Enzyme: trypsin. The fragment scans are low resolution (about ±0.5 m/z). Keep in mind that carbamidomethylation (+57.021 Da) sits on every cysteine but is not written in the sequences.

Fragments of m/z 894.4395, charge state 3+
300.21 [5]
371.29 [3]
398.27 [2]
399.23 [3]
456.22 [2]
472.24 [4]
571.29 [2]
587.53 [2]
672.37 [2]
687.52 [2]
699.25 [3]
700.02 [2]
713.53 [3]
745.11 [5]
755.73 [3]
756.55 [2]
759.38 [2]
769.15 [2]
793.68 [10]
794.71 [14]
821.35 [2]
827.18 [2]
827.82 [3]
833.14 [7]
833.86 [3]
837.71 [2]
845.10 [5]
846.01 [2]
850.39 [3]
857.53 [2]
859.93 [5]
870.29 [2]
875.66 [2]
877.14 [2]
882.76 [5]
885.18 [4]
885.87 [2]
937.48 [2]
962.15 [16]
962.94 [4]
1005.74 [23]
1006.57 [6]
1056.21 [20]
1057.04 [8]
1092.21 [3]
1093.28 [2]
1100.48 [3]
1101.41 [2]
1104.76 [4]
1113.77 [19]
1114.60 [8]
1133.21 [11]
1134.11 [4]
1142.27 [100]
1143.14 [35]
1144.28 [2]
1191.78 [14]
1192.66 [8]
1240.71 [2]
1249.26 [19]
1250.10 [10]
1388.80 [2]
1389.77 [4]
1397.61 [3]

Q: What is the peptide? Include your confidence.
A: LADVGDTSFSTVSEVACGGDLKPSIR
Assignment confidence: very high

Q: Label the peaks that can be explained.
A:
m/z 472.24: y4
m/z 713.53: y6 +LK
m/z 745.11: y14(2+)
m/z 794.71: y15(2+) +V
m/z 845.10: y16(2+) +T
m/z 962.15: y18(2+) +FS
m/z 1005.74: y19(2+) +S
m/z 1056.21: y20(2+) +T
m/z 1113.77: y21(2+) +D
m/z 1142.27: y22(2+) +G
m/z 1191.78: y23(2+) +V
m/z 1249.26: y24(2+) +D
m/z 300.21: b3 +LAD
m/z 399.23: b4 +V
m/z 456.22: b5 +G
m/z 571.29: b6 +D
m/z 672.37: b7 +T
m/z 759.38: b8 +S
m/z 1133.21: y22-H2O(2+)